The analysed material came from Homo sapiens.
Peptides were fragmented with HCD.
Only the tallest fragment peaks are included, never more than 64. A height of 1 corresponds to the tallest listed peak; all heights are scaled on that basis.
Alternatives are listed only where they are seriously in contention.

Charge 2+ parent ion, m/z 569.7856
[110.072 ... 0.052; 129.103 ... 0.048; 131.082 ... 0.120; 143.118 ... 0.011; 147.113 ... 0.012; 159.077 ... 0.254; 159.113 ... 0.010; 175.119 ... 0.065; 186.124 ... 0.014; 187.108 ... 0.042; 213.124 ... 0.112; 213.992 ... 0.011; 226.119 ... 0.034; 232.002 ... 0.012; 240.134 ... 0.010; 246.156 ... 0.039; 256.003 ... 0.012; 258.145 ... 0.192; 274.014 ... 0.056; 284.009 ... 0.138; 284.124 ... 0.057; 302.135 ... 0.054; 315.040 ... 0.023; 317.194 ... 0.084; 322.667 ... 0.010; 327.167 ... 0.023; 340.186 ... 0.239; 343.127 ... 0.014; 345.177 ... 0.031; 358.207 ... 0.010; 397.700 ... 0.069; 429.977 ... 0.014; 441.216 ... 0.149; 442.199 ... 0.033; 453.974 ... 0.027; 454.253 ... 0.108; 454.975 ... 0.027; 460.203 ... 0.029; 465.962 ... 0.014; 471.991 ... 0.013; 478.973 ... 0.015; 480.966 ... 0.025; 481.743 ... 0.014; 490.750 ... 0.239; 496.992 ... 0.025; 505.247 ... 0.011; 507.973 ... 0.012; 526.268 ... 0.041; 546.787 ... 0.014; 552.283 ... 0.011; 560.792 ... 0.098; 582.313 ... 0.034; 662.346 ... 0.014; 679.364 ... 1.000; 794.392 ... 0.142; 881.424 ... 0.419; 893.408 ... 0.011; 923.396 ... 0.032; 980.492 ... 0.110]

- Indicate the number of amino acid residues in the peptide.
  11 residues in total.

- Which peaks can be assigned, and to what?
  * 679.364 = y_6
* 881.424 = y_8
* 159.077 = b_2
* 490.750 = y_9^2
* 340.186 = y_6^2
* 258.145 = b_3
* 441.216 = y_8^2
* 794.392 = y_7
* 131.082 = a_2
* 980.492 = y_9
* 454.253 = y_4
* 317.194 = y_3
* 397.700 = y_7^2
* 175.119 = y_1
* 284.124 = internal-VSD-18
* 302.135 = internal-VSD
* 110.072 = imm. H
* 187.108 = internal-VS
* 526.268 = y_10^2
* 246.156 = y_2
* 582.313 = y_5
* 226.119 = internal-PQ
* 442.199 = b_5-18
* 345.177 = b_4
* 460.203 = b_5
* 327.167 = b_4-18
* 481.743 = y_9-18^2
* 893.408 = b_9
* 159.113 = internal-VS-28
* 240.134 = b_3-18

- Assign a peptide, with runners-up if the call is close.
  SAVSDPQHAAR
Chance of being right: 99%

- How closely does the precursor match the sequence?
  Calculation gives m/z 569.7836, hence an error of +3.5 ppm.